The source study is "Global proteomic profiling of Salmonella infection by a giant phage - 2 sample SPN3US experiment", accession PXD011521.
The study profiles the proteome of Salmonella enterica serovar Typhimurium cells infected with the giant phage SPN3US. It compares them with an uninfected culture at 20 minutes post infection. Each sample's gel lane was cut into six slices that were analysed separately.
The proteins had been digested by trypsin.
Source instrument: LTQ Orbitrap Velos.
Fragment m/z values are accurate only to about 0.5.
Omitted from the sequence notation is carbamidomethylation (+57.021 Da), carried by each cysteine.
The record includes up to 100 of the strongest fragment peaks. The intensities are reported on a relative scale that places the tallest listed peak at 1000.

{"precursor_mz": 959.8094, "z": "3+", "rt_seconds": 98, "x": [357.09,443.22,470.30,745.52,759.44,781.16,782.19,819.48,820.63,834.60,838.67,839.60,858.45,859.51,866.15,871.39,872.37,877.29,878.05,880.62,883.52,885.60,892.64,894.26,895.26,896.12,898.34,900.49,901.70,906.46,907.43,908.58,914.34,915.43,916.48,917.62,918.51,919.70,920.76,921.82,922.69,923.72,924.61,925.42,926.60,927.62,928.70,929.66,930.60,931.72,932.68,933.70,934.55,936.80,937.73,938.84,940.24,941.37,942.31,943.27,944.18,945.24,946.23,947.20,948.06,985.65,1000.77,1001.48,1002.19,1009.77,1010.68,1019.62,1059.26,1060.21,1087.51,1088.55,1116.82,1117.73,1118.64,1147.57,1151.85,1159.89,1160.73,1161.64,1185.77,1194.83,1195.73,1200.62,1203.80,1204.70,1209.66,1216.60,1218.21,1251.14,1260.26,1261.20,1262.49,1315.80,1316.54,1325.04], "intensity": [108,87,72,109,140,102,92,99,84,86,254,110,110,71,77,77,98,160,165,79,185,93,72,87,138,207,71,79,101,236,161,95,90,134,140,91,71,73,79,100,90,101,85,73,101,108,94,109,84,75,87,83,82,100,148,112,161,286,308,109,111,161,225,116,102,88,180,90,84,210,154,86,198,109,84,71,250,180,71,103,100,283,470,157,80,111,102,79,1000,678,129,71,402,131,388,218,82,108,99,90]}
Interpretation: IDQLSSDVQTLSAKVEQLSNDVNAM[Oxidation]R
Estimated confidence: 99%
Mods: oxidation on M25
Elemental formula: C118H201N35O46S
Bonds covered: 7 of 25
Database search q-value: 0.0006
Precursor neutral mass: 2876.406 Da
Residues the ladder does not order: I1-Q3, S6-D7, Q9-T10, S12-R26
Peaks accounted for:
  1160.73 y(21)(2+)
  896.12 y(16)(2+)
  759.44 b(7)
  858.45 b(8)
  357.09 b(3)
  1087.51 b(10)
  1200.62 b(11)
  470.30 b(4)
  859.51 b(8) iso1
  1088.55 b(10) iso1